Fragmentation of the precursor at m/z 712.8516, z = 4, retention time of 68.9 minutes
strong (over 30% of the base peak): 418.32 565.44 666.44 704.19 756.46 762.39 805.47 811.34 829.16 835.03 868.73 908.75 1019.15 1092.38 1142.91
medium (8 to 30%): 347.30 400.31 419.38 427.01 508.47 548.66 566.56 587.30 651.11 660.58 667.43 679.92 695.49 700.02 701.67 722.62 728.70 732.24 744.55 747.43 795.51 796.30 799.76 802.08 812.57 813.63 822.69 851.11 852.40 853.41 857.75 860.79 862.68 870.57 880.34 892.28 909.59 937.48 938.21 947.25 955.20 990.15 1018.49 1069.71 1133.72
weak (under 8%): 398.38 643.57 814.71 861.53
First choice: LFKDDQPLDDNKTLGDYGFTFATAR [99%]
Formula: C128H190N32O42 | Mass error: +2.0 ppm | Matched intensity: 54% | Cleavages seen: 10 of 24 | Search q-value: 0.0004 | Observed mass: 2847.377 Da | Order taken from the database: L1-Q6, P7-G15, A24-R25
Identified fragments: 347.30: y3+, 418.32: y4+, 565.44: y5+, 666.44: y6+, 870.57: y8+, 747.43: b6+, 851.11: b15++, 908.75: b16++, 990.15: b17++, 1018.49: b18++, 1092.38: b19++, 1142.91: b20++, 762.39: b20+++, 811.34: b21+++, 835.03: b22+++, 868.73: b23+++, 400.31: y4-H2O+, 795.51: y7-H2O+, 398.38: y7-H2O++, 1133.72: b20-H2O++, 813.63: y7+ or b14-H2O++, 822.69: b14++ or y15-H2O++, 419.38: y4+ M+1, 566.56: y5+ M+1, 667.43: y6+ M+1

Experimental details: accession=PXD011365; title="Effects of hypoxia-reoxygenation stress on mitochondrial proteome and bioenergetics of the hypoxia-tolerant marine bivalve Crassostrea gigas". The biological material was derived from Magallana gigas. Sample conditions: material: gill mitochondria. Proteins were subjected to digestion with trypsin. Fragmentation by CID. Fragments were measured at unit resolution, so match them within 0.5 m/z.